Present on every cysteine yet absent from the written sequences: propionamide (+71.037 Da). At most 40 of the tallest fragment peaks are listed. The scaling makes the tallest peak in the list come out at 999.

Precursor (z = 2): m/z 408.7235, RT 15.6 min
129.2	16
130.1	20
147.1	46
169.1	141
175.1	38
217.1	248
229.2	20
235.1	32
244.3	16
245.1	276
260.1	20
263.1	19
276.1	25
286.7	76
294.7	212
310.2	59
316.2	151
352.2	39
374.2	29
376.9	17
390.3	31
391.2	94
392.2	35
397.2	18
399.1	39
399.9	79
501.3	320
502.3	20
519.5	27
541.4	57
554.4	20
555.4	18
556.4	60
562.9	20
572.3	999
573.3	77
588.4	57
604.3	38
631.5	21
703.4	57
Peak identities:
y(1): 175.1
y(4): 501.3
y(5): 572.3
y(5) 2+: 286.7
y(6): 703.4
y(6) 2+: 352.2
b(2): 245.1
b(3): 316.2
y(5)-H2O: 554.4
a(2): 217.1
parent-H2O 2+: 399.9
y(4) iso1: 502.3
y(5) iso1: 573.3
Peptide matches:
1) IMAPTQR [90%]
Modifications: none | Elemental formula: C34H61N11O10S | Mass error: +0.1 ppm | Share of listed intensity explained: 67% | Bond coverage: 4 of 6 | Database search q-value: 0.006 | Neutral mass: 815.432 Da | Residues whose order the peaks leave open: P4-Q6

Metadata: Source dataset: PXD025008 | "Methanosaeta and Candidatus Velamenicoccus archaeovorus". Sample details: run type: fraction series; organism: Methanosaeta and Candidatus Velamenicoccus archaeovorus (enrichment culture); material: cells; medium: methanogenic medium with limonene as carbon source; extract: 10 000 S pellet (10kS cells); fraction: gel slice 02. Digestion of the proteins employed trypsin. Note that the data were acquired on LTQ Orbitrap Velos with CID fragmentation. The fragment scans are low resolution (about ±0.5 m/z).